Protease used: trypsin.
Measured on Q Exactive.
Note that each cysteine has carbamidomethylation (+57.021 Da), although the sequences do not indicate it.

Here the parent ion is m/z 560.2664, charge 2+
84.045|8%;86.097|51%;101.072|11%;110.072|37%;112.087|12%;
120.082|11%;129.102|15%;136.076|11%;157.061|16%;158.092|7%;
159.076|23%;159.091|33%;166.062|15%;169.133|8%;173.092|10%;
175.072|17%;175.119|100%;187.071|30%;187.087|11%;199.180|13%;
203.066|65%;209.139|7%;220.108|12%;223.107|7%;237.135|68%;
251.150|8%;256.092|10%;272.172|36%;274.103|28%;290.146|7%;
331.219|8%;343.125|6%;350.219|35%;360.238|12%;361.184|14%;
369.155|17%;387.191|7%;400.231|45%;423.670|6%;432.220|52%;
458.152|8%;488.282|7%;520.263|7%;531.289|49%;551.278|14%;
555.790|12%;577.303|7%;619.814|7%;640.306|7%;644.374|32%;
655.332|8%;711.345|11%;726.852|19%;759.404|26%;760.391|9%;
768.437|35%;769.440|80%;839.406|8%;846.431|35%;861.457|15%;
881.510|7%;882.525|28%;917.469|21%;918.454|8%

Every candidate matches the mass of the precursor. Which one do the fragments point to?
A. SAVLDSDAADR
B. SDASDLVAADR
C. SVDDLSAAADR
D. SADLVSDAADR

Option B: SDASDLVAADR. b and y ions with a match: 5 for A, 11 for B, 4 for C and 8 for D.

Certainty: 99%
Annotation: imm(L/I) at 86.097, imm(R-NH3) at 112.087, y1-NH3 at 158.092, a2 at 175.072, y1 at 175.119, b2 at 203.066, b3-H2O at 256.092, b3 at 274.103, y2 at 290.146, b4-H2O at 343.125, y3 at 361.184, int(ASDL) at 387.191, y4 at 432.220, b5-H2O at 458.152, y5 at 531.289, y6 at 644.374, y7 at 759.404, y8 at 846.431, y9 at 917.469